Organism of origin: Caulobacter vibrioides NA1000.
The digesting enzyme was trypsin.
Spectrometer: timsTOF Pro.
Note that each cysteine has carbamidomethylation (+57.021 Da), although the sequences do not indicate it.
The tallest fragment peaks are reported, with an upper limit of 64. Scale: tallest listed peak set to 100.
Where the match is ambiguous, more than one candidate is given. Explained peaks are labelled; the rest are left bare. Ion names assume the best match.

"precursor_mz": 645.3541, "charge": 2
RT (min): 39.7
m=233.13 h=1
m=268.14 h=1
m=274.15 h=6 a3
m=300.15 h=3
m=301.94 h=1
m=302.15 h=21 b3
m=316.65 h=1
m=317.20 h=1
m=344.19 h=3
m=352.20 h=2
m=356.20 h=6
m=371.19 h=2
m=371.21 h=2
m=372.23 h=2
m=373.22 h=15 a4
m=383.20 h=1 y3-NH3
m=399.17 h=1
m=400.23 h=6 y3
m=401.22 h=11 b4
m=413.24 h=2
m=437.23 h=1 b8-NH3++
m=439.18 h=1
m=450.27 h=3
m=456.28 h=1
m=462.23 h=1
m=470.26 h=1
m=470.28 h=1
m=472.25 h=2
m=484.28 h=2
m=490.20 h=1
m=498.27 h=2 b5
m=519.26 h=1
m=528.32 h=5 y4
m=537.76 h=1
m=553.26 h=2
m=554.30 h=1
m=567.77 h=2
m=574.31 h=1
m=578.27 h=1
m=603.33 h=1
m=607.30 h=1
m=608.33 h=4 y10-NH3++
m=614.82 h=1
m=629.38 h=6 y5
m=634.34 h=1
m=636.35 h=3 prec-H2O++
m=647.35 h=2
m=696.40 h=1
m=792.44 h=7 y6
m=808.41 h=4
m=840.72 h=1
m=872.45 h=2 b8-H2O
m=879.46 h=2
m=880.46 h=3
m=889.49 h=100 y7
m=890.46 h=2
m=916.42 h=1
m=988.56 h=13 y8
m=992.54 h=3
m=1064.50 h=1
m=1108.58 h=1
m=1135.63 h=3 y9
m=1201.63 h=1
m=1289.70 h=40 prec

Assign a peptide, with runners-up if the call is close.
  GPFVPYTKPQR 0.99

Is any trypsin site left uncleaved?
No missed cleavages.

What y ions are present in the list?
y3, y4, y5, y6, y7, y8 and y9.